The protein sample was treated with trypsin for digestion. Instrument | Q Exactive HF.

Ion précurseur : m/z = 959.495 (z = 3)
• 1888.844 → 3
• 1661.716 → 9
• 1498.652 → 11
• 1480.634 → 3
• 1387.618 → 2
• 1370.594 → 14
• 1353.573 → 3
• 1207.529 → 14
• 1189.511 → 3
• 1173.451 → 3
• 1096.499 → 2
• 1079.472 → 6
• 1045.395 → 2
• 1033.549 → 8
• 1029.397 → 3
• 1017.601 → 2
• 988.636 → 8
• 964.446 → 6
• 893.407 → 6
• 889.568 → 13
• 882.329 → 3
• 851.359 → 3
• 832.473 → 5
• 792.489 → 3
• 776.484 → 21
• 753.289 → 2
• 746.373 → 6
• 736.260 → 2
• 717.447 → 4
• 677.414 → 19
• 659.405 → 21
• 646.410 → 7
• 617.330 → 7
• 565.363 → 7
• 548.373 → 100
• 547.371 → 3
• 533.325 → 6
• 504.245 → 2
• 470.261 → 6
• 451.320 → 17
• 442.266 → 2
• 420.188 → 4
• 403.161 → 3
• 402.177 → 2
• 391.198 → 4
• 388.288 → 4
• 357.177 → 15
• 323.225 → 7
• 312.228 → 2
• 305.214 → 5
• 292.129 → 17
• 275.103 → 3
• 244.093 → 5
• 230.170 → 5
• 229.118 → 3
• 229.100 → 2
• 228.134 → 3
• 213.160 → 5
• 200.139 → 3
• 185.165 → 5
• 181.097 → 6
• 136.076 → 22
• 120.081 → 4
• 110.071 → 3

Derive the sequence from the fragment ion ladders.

Converting the precursor at m/z 959.495 (3+) to neutral mass gives 2875.463 Da.

We read the y series from the C-terminus, starting from water plus a proton (19.018):
y1 451.320: +432.302 = K(+304.21)
y2 548.373: +97.053 = P
y3 677.414: +129.041 = E
y4 776.484: +99.070 = V
y5 889.568: +113.084 = L/I
y6 988.636: +99.068 = V
MH+ - last y ion: 1887.83 = a gap, not read here

From a start of one proton (1.007), the b ions read from the N-terminal end:
b2 229.118: +228.111 = a mass that would fit D + L/I, or E + V, or M + P
b3 357.177: +128.059 = Q
b4 470.261: +113.084 = L/I
b5 617.330: +147.069 = F
b6 746.373: +129.043 = E
b7 893.407: +147.034 = M(+15.99)
b8 964.446: +71.039 = A
b9 1079.472: +115.026 = D
b10 1207.529: +128.057 = Q
b11 1370.594: +163.065 = Y
b12 1498.652: +128.058 = Q
b13 1661.716: +163.064 = Y
b15 1888.844: +227.128 = a mass that would fit A + R, or L/I + N, or Q + V

Reading, N- to C-terminus: <gap 228.111>QLFEM(ox)ADQYQY<gap 227.128>VLVEPK(tmtpro) (unresolved stretches are given as masses). Leu and Ile weigh the same, so both are written L.

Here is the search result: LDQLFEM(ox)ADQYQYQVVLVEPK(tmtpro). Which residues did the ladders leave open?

228.111: LD, 228.111 by calculation
227.128: QV, 227.127 by calculation
Its calculated mass is 2875.464 Da, and the precursor gives 2875.463.

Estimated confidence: 99%
Peak identities:
* 120.081 = imm F
* 136.076 = imm Y
* 185.165 = internal VL-CO
* 200.139 = internal QV-CO
* 213.160 = internal VL
* 228.134 = internal QV
* 229.118 = b2
* 244.093 = internal DQ
* 292.129 = internal QY
* 305.214 = tag ion
* 312.228 = internal VVL
* 357.177 = b3
* 391.198 = internal YQV
* 420.188 = internal QYQ
* 442.266 = a4
* 451.320 = y1
* 470.261 = b4
* 504.245 = internal DQLF
* 548.373 = y2
* 617.330 = b5
* 659.405 = y3-H2O
* 677.414 = y3
* 746.373 = b6
* 776.484 = y4
* 889.568 = y5
* 893.407 = b7
* 964.446 = b8
* 988.636 = y6
* 1079.472 = b9
* 1189.511 = b10-H2O
* 1207.529 = b10
* 1353.573 = b11-NH3
* 1370.594 = b11
* 1480.634 = b12-H2O
* 1498.652 = b12
* 1661.716 = b13
* 1888.844 = b15